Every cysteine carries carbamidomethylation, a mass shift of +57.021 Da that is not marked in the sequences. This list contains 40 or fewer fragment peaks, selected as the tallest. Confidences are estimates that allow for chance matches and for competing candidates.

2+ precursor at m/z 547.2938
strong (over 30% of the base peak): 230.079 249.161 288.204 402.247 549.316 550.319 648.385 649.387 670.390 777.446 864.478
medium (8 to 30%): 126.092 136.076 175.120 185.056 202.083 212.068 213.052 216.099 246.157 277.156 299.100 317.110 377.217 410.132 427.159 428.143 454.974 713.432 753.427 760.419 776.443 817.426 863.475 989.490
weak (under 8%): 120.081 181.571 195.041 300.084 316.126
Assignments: 670.390 y5, 288.204 y2, 249.161 a2, 136.076 imm. Y, 175.120 y1, 817.426 y6, 753.427 y6-CH4SO, 126.092 imm. K(ac)-NH3, 277.156 b2
Call: LYM[Oxidation]PK[Acetyl]DIR
Certainty: 0.95
PTMs: oxidation on M3 and acetylation on K5; Chemical formula: C49H80N12O14S; Calculated monoisotopic mass: 1092.5638 Da; Share of listed intensity explained: 27%; Bond coverage: 4 of 7; Source protein: ATP-dependent RNA helicase DOB1 (MTR4, P47047); Neutral mass: 1092.573 Da

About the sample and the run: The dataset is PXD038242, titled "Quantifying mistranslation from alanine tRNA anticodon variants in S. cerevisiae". The origin of the sample is Saccharomyces cerevisiae. Recorded for this sample: material: cells; medium: medium lacking leucine and uracil. Proteins were subjected to digestion with trypsin. Acquired on Orbitrap Eclipse with HCD.